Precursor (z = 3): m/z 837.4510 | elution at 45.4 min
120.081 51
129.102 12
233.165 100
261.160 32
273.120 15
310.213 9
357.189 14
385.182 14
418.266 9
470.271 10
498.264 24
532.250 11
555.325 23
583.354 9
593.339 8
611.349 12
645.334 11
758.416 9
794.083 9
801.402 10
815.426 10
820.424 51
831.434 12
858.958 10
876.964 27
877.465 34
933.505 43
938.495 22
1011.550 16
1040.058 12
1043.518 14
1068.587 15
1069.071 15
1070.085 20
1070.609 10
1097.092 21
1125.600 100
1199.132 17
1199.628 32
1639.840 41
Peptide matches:
  IFGGGGGVILPEEIKELMDHGITK: high, 99%
PTMs: none
Calculated mass: 2509.3250 Da
Precursor error: +2.4 ppm
Share of listed intensity explained: 76%
From protein: Fused isobutyryl-CoA mutase (icmF, F0RHS9)
Organism: Cellulophaga lytica
Measured neutral mass: 2509.331 Da
Order not fixed by the main ion series: G7-V8, P11-K15, E16-L17, M18-D19, G21-K24
What each peak is:
120.081 imm. F
129.102 y1-H2O
233.165 a2
261.160 b2
357.189 b4-H2O
418.266 y4
555.325 y5
645.334 b8
758.416 b9
801.402 y7
820.424 y14^2+
876.964 y15^2+
877.465 y15^2+ 13C
933.505 y16^2+
1011.550 y18^2+
1040.058 y19^2+
1043.518 y9
1068.587 y20^2+
1097.092 y21^2+
1125.600 y22^2+
1199.132 y23^2+
1199.628 y23^2+ 13C
1639.840 y14

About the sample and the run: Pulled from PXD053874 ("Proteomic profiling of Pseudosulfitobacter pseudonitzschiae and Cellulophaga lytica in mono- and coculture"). The study covers Cellulophaga lytica and Pseudosulfitobacter pseudonitzschiae. The sample: material: cells from agar colonies; medium: RMAR agar (1.2% agar). Peptides were generated by digestion with trypsin. How were the spectra acquired? On Orbitrap Exploris 480, using HCD.